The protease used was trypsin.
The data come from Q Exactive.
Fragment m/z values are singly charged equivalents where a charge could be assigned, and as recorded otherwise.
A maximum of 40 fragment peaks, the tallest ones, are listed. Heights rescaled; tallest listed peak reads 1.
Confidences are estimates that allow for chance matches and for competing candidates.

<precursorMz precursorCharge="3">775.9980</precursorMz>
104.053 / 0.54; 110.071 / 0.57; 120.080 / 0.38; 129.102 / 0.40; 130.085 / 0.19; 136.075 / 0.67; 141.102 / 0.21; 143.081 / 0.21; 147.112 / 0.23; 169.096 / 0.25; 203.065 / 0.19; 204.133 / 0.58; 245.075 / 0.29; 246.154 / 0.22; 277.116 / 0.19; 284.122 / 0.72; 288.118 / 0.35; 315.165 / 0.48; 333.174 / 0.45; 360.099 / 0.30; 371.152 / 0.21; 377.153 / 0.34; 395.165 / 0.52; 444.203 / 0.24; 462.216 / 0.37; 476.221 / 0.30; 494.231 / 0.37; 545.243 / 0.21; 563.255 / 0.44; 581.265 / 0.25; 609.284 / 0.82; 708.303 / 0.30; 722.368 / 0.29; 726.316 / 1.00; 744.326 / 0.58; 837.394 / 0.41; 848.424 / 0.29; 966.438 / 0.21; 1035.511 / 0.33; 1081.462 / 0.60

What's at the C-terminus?
Lysine, K.

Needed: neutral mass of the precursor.
2324.972 Da = 3 × (m/z − 1.00728).

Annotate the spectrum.
147.112 is y1 | 204.133 is y2 | 333.174 is y3 | 462.216 is y4 | 609.284 is y5 | 722.368 is y6 | 837.394 is y7 | 966.438 is y8 | 1081.462 is y9 | 395.165 is b3 | 494.231 is b4 | 581.265 is b5 | 744.326 is b6 | 129.102 is y1-H2O | 130.085 is y1-NH3 | 315.165 is y3-H2O | 444.203 is y4-H2O | 377.153 is b3-H2O | 476.221 is b4-H2O | 563.255 is b5-H2O | 726.316 is b6-H2O | 141.102 is PA-CO internal | 169.096 is PA internal | 203.065 is DS internal | 245.075 is DE internal | 277.116 is FE internal | 284.122 is PAD internal | 360.099 is DED internal | 371.152 is PADS internal | 104.053 is imm. M | 110.071 is imm. H | 120.080 is imm. F | 136.075 is imm. Y

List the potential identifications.
* EQHVSYPADSMDEDIFEEGK, almost certain, 99%